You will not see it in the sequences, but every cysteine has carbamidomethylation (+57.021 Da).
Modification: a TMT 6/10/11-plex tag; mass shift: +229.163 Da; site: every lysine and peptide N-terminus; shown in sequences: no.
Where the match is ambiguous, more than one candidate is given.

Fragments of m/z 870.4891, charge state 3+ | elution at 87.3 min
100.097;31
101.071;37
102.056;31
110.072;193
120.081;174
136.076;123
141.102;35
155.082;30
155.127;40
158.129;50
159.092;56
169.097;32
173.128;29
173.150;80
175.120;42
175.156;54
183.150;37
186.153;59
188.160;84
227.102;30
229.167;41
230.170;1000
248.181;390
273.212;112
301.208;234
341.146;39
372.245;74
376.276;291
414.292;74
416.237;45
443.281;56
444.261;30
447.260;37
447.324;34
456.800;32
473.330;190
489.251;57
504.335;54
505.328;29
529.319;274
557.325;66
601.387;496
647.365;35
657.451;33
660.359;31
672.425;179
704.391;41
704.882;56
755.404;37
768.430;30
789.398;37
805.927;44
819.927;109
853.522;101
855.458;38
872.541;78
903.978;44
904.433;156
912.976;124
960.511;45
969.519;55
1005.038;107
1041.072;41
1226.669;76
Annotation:
376.276,y1 +K
504.335,y3 +GA
601.387,y4 +P
672.425,y5 +A
872.541,y7 +SI
853.522,y12++
1041.072,y15++ +MED
301.208,b1 +A
414.292,b2 +L
529.319,b3 +D
660.359,b4 +M
789.398,b5 +E
904.433,b6 +D
704.882,b8++ +FK
755.404,b9++ +T
819.927,b10++ +E
912.976,b12++ +VS
969.519,b13++ +I
1005.038,b14++ +A
903.978,b12-H2O++
960.511,b13-H2O++
273.212,a1
141.102,int(AP-CO)
155.082,int(PG)
169.097,int(AP)
102.056,Imm-E
120.081,Imm-F
230.170,cleaved tag
Ranking:
1. ALDMEDFKTEVSIAPGAK: very strong
Mods: only the fixed ones | Monoisotopic mass: 2608.4391 Da | Matched intensity: 63% | Bond coverage: 15 of 17 | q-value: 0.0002 | Source protein: Inter-alpha-trypsin inhibitor heavy chain 2 (ITIH2, A0AAA9RW75) | Location: 232-249 | Taxon: Bos taurus | Measured neutral mass: 2608.445 Da | Residues whose order the peaks leave open: F7-K8, G16-A17

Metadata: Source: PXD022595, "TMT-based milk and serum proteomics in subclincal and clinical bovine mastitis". The sample material stems from Bos taurus. Naturally occurring bovine mastitis was studied by quantifying milk and serum proteome changes in healthy cows, cows with subclinical mastitis and cows with clinical mastitis. Samples from individual cows were TMT sixplex labelled together with a pooled internal standard and analysed by shotgun LC-MS/MS; these runs are the serum sets. Sample details: material: serum. Proteolytic enzyme: trypsin. The data come from Q Exactive.